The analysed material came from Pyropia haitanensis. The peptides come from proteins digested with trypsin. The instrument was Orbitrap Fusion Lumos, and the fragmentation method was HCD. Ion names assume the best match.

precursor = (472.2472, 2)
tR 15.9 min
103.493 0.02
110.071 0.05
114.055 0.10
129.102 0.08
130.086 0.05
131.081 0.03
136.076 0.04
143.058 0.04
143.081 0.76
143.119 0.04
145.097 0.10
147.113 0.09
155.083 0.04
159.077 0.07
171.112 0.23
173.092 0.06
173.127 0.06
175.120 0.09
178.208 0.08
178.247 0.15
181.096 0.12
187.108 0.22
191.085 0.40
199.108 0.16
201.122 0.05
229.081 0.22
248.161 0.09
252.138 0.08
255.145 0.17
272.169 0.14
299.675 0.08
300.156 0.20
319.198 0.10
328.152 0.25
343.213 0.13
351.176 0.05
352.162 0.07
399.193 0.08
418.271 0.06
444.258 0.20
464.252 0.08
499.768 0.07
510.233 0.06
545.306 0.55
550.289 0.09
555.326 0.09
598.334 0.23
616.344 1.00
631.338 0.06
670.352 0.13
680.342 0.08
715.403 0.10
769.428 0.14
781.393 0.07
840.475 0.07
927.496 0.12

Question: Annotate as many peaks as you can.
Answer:
175.120  y1 +R
272.169  y2 +P
343.213  y3 +A
444.258  y4 +T
545.306  y5 +T
616.344  y6 +A
715.403  y7 +V
114.055  b1 +[Acetyl]-A
229.081  b2 +D
328.152  b3 +V
399.193  b4 +A
255.145  y2-NH3
598.334  y6-H2O
300.156  a3
143.119  internal VA-CO
145.097  internal AT-CO
155.083  internal AT-H2O
171.112  internal VA
173.092  internal AT

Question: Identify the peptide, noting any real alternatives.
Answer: {"[Acetyl]-ADVATTAPR": "99%"}